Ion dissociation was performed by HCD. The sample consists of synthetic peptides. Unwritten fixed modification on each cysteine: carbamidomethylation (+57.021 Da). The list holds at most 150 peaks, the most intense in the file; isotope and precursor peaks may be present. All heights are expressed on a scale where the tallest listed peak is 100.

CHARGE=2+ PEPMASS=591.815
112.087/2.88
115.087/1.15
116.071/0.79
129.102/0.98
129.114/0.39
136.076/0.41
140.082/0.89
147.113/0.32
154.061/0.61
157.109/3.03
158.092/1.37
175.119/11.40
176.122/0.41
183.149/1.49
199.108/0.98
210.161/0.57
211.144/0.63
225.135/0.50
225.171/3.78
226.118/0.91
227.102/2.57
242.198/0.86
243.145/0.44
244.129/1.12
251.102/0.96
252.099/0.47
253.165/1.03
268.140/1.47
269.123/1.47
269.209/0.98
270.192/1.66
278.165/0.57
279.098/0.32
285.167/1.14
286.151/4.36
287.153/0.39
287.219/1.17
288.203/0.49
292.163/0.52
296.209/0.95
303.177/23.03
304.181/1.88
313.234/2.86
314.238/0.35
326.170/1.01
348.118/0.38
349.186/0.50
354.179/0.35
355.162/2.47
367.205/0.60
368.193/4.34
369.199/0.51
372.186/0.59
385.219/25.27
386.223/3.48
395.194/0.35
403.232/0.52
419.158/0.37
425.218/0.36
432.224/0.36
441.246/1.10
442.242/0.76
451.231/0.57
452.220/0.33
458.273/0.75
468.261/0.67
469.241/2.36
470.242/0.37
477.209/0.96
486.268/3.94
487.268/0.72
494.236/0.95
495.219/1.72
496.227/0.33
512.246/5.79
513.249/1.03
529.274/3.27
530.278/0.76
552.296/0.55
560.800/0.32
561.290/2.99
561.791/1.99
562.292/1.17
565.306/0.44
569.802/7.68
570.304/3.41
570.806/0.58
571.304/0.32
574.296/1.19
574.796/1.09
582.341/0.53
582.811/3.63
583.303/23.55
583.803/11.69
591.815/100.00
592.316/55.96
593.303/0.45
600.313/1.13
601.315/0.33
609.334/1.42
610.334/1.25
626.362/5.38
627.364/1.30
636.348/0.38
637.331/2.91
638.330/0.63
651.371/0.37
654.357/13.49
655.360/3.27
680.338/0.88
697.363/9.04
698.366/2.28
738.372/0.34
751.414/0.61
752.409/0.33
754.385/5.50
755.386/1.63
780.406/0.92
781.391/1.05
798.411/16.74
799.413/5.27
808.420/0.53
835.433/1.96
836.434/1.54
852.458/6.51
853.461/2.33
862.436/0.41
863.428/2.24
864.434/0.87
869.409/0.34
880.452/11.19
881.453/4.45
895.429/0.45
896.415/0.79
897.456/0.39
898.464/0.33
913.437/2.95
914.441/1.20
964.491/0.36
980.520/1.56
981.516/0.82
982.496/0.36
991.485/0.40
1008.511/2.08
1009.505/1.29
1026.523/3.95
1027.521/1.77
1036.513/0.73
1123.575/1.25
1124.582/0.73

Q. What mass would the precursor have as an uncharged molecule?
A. 1181.615 Da, obtained as 2 × (m/z − 1.00728).

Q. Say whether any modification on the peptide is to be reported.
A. No modification to report.

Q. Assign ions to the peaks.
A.
175.119 → y1 +R
303.177 → y2 +Q
432.224 → y3 +E
529.274 → y4 +P
600.313 → y5 +A
697.363 → y6 +P
349.186 → y6^2
798.411 → y7 +T
913.437 → y8 +D
1026.523 → y9 +L
270.192 → b2 +RL
385.219 → b3 +D
486.268 → b4 +T
292.163 → b5^2 +P
654.357 → b6 +A
751.414 → b7 +P
880.452 → b8 +E
1008.511 → b9 +Q
157.109 → y1-H2O
158.092 → y1-NH3
285.167 → y2-H2O
286.151 → y2-NH3
512.246 → y4-NH3
680.338 → y6-NH3
780.406 → y7-H2O
781.391 → y7-NH3
895.429 → y8-H2O
896.415 → y8-NH3
253.165 → b2-NH3
367.205 → b3-H2O
368.193 → b3-NH3
468.261 → b4-H2O
469.241 → b4-NH3
565.306 → b5-H2O
636.348 → b6-H2O
637.331 → b6-NH3
862.436 → b8-H2O
863.428 → b8-NH3
991.485 → b9-NH3
129.114 → a1
242.198 → a2
458.273 → a4
626.362 → a6
852.458 → a8
980.520 → a9
582.811 → precursor-H2O^2
583.303 → precursor-NH3^2
591.815 → precursor^2
199.108 → int. TP
227.102 → int. PE
355.162 → int. PEQ
395.194 → int. PAPE
112.087 → imm. R-NH3
176.122 → y1+i
287.153 → y2-NH3+i
304.181 → y2+i
369.199 → b3-NH3+i
386.223 → b3+i
470.242 → b4-NH3+i
487.268 → b4+i
513.249 → y4-NH3+i
530.278 → y4+i
583.803 → precursor-NH3^2+i
592.316 → precursor^2+i
601.315 → y5+i
627.364 → a6+i
638.330 → b6-NH3+i
655.360 → b6+i
698.366 → y6+i
799.413 → y7+i
853.461 → a8+i
864.434 → b8-NH3+i
881.453 → b8+i
914.441 → y8+i
981.516 → a9+i
1027.521 → y9+i

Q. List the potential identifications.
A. RLDTPAPEQR 99%

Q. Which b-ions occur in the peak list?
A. b2, b3, b4, b5, b6, b7, b8 and b9.

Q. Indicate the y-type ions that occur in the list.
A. y1, y2, y3, y4, y5, y6, y7, y8 and y9.

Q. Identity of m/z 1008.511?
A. The peak at m/z 1008.511 is b9: the first 9 residues (RLDTPAPEQ), charge 1+.